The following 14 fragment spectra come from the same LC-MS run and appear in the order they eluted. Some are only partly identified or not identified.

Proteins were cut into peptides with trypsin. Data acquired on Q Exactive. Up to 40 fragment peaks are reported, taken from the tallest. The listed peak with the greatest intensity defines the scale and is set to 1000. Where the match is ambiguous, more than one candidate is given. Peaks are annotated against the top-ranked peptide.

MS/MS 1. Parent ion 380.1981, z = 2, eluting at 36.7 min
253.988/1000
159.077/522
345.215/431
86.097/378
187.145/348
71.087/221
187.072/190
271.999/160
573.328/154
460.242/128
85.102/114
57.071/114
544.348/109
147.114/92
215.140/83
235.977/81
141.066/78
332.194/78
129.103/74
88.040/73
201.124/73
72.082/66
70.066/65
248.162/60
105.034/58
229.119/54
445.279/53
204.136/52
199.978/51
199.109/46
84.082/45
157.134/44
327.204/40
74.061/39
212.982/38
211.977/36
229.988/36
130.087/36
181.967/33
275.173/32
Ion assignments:
mz,ion
70.066,immonium P
74.061,immonium T
84.082,immonium K-NH3
86.097,immonium L/I
88.040,a1
129.103,y1-H2O
130.087,y1-NH3
147.114,y1
159.077,a2
187.072,b2
199.109,internal PT
201.124,internal LD-CO
229.119,internal LD
248.162,y2
327.204,y3-H2O
345.215,y3
460.242,y4
573.328,y5
Assignment: DALDPTK, probability 99%
Precursor neutral mass: 758.382 Da

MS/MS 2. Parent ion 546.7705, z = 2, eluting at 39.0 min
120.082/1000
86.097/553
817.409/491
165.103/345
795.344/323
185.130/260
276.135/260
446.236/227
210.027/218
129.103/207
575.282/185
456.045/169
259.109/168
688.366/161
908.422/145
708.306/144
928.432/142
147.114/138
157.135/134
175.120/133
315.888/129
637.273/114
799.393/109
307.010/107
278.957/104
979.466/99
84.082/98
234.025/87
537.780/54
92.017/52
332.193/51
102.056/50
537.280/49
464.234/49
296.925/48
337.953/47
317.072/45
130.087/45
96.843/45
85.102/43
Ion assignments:
mz,ion
84.082,immonium K-NH3
86.097,immonium L/I
102.056,immonium E
120.082,immonium F
129.103,y1-H2O
130.087,y1-NH3
147.114,y1
259.109,b2-NH3
276.135,b2
332.193,y3
446.236,y5
464.234,y9-H2O^2+
575.282,y6
688.366,y7
799.393,y8-H2O
817.409,y8
Assignment: FQELEGGGQK, probability 99%
Precursor neutral mass: 1091.526 Da

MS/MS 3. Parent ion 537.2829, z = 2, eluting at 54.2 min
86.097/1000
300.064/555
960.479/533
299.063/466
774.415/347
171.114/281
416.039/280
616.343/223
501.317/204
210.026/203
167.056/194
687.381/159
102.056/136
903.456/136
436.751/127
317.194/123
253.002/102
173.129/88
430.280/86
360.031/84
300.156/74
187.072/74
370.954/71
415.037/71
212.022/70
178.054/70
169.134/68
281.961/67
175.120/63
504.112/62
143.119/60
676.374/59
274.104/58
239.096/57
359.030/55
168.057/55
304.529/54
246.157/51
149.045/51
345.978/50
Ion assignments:
mz,ion
86.097,immonium L/I
102.056,immonium E
143.119,a2
171.114,b2
175.120,y1
187.072,internal GE
246.157,y2
274.104,internal GES
300.156,b3
317.194,y3
430.280,y4
501.317,y5
616.343,y6
687.381,y7
774.415,y8
903.456,y9
960.479,y10
Assignment: IGESADALAAR, probability 99%
Precursor neutral mass: 1072.551 Da

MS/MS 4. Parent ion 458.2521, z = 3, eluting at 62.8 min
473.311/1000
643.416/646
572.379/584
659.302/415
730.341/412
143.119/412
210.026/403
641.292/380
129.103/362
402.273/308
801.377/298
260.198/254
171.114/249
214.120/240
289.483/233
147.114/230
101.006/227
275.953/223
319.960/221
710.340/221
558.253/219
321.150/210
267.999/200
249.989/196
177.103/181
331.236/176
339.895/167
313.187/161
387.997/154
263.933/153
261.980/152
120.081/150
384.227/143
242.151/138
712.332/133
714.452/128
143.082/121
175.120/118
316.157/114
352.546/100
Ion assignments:
mz,ion
129.103,y1-H2O
143.082,internal AA
143.119,internal AV-CO
147.114,y1
171.114,internal AV
214.120,internal AAA
242.151,internal AAV
260.198,y2
313.187,internal AAVA
321.150,b7-H2O^2+
331.236,y3
402.273,y4
473.311,y5
558.253,b6
572.379,y6
641.292,b7-H2O
643.416,y7
659.302,b7
712.332,b8-H2O
714.452,y8
730.341,b8
801.377,b9
Assignment: AGKADDTAAVAAALK, probability 99%
Precursor neutral mass: 1371.734 Da

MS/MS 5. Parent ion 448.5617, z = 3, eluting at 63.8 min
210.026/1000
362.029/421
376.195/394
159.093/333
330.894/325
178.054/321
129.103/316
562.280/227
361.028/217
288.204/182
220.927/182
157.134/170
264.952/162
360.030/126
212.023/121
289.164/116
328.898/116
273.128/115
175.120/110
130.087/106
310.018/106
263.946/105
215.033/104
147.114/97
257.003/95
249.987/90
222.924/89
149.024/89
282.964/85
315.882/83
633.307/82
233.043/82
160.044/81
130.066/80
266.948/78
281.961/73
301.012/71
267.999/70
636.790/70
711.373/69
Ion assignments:
mz,ion
159.093,immonium W
175.120,y1
273.128,y5-NH3^2+
289.164,y3
376.195,y4
562.280,y5
633.307,y6
711.373,b6
Assignment: NEKPELAWSGGR, probability 90%
Precursor neutral mass: 1342.663 Da

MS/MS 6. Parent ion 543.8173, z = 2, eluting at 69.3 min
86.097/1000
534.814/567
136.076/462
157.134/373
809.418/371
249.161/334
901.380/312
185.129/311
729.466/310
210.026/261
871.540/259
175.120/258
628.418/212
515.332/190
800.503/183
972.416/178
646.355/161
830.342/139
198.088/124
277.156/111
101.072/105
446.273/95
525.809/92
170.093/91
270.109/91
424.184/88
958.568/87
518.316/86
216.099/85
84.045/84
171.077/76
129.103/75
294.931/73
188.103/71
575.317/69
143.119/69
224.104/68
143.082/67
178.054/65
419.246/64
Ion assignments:
mz,ion
84.045,immonium Q-NH3
86.097,immonium L/I
101.072,a1
143.082,internal AA
175.120,y1
188.103,a2
198.088,b2-H2O
216.099,b2
270.109,b3-NH3
515.332,y4
534.814,prec-H2O^2+
628.418,y5
729.466,y6
800.503,y7
871.540,y8
958.568,y9
Assignment: QSAATLNLLR, probability 99%
Precursor neutral mass: 1085.620 Da

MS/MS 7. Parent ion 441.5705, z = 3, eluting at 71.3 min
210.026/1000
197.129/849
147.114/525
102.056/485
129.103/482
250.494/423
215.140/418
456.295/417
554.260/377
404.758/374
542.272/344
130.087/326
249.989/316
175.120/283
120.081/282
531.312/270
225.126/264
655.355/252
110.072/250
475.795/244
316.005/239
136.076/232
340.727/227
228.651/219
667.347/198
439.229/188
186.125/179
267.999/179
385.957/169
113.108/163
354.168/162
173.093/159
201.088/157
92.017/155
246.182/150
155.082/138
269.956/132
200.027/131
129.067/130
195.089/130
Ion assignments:
mz,ion
110.072,immonium H
175.120,y1
186.125,a2
228.651,y4^2+
456.295,y4
Assignment: NVGHLMTNPAIR, probability 50%; else TAADIGDKAYAVK, probability 10%
Different peptides fit this precursor.
Precursor neutral mass: 1321.690 Da

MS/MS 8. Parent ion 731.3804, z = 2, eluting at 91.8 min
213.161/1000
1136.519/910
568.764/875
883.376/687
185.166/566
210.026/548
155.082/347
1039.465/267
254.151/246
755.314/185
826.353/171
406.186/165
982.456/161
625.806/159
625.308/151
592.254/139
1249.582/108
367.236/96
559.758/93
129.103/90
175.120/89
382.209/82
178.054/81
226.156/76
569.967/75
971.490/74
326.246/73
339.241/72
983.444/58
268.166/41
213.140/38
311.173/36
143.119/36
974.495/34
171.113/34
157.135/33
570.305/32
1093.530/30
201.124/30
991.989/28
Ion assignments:
mz,ion
155.082,internal PG
175.120,y1
185.166,a2
213.161,b2
254.151,internal PGV
268.166,internal LPG
311.173,internal PGVG
326.246,b3
367.236,internal VLPG
382.209,internal PGVGA
406.186,y3
559.758,y11-H2O^2+
568.764,y11^2+
592.254,y5
625.308,y12^2+
625.806,y12^2+ iso1
755.314,y6
826.353,y7
883.376,y8
982.456,y9
1039.465,y10
1136.519,y11
Assignment: IVLPGVGAYADC[Carbamidomethyl]AR, probability 99%
Precursor neutral mass: 1460.746 Da

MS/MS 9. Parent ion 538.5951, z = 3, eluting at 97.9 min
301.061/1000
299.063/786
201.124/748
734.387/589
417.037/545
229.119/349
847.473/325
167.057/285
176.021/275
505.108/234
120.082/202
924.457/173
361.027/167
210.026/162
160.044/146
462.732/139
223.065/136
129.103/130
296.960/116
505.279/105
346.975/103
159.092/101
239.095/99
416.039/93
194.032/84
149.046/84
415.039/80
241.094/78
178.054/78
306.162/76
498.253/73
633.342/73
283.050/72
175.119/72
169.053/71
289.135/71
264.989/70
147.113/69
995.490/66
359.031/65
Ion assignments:
mz,ion
120.082,immonium F
159.092,immonium W
175.119,y1
306.162,a2
462.732,y8^2+
498.253,y9^2+
924.457,y8
995.490,y9
Assignment: WFEGVAPDLEAHSR, probability 60%
Precursor neutral mass: 1612.763 Da

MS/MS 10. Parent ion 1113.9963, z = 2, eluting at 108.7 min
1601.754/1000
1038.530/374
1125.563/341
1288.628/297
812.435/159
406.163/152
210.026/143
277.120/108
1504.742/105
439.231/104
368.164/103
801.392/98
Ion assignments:
mz,ion
277.120,internal FE
368.164,b3
406.163,internal FEE
439.231,y3
812.435,y6
1038.530,y8
1125.563,y9
1288.628,y10
1601.754,y13
Assignment: GYFEEPSEYSPEPYIYTR, probability 90%
Precursor neutral mass: 2225.978 Da

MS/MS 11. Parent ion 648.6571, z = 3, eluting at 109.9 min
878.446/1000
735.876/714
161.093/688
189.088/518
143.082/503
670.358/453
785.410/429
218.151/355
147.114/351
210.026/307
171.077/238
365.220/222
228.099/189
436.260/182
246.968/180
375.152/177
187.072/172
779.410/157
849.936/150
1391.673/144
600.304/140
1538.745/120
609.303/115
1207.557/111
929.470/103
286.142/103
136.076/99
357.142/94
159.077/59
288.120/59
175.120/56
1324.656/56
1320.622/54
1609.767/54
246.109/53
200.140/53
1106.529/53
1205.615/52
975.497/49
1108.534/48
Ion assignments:
mz,ion
136.076,immonium Y
147.114,y1
159.077,internal TG
161.093,a2
171.077,b2-H2O
187.072,internal GE
189.088,b2
200.140,y2-H2O
218.151,y2
228.099,b3-H2O
246.109,b3
286.142,internal GEV
288.120,internal TGE
357.142,b4-H2O
365.220,y3
375.152,b4
436.260,y4
670.358,y12^2+
735.876,y13^2+
785.410,y14^2+
849.936,y15^2+
878.446,y16^2+
Assignment: STGEVMGLDRDYALAFAK, probability 98%
Precursor neutral mass: 1942.949 Da

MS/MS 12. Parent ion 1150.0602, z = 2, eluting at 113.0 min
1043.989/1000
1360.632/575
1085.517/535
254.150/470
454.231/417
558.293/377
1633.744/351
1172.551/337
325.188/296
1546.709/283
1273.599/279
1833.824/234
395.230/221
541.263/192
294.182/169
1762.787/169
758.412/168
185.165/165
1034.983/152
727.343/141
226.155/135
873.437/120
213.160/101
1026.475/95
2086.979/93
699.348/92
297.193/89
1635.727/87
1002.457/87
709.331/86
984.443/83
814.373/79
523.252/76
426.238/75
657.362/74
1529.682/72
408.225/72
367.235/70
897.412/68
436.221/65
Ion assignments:
mz,ion
185.165,a2
213.160,b2
254.150,internal VPG
294.182,y2
325.188,internal PGVA
367.235,b4
395.230,y3
454.231,internal PGVAE
541.263,y4-NH3
558.293,y4
657.362,y5
758.412,y6
873.437,y7
1034.983,y19-H2O^2+
1043.989,y19^2+
1085.517,y9
1172.551,y10
1273.599,y11
1360.632,y12
1529.682,y13-NH3
1546.709,y13
1633.744,y14
1762.787,y15
1833.824,y16
2086.979,y19
Assignment: IVPGVAESWSTSPDDTVYTFK, probability 99%
Precursor neutral mass: 2298.106 Da

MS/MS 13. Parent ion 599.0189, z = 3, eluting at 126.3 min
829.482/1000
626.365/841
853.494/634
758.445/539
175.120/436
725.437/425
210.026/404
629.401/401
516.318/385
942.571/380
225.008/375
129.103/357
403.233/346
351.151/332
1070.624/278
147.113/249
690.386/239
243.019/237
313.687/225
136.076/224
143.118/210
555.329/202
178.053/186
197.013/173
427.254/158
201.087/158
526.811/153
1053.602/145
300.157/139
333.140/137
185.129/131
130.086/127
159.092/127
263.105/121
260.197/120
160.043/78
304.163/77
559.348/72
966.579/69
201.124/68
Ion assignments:
mz,ion
175.120,y1
185.129,internal AL
201.087,internal AE
304.163,y2
313.687,b7^2+
403.233,y3
427.254,b9^2+
516.318,y4
526.811,y9-H2O^2+
555.329,b6
626.365,b7
629.401,y5
725.437,b8
758.445,y6
829.482,y7
853.494,b9
942.571,y8
966.579,b10
1053.602,y9-NH3
1070.624,y9
Assignment: KGAALNAVQIAELLVER, probability 99%
Precursor neutral mass: 1794.035 Da

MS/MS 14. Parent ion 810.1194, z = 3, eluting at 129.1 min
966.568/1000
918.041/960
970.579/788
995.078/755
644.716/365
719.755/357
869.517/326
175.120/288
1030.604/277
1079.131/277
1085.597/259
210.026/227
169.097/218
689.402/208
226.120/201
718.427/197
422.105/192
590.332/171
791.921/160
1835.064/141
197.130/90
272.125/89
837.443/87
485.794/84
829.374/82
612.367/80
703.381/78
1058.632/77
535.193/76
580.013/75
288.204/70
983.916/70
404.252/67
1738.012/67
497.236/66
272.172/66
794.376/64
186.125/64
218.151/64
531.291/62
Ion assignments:
mz,ion
169.097,internal PA
218.151,y2
226.120,internal PAG
272.125,b3
497.236,b6
719.755,y21^3+
869.517,y16^2+
918.041,y17^2+
966.568,y18^2+
995.078,y19^2+
1030.604,y20^2+
1058.632,y9
1079.131,y21^2+
1738.012,y16
1835.064,y17
Assignment: AAEPAGPPPADVALLTEIRDLLAK, probability 90%
Precursor neutral mass: 2427.336 Da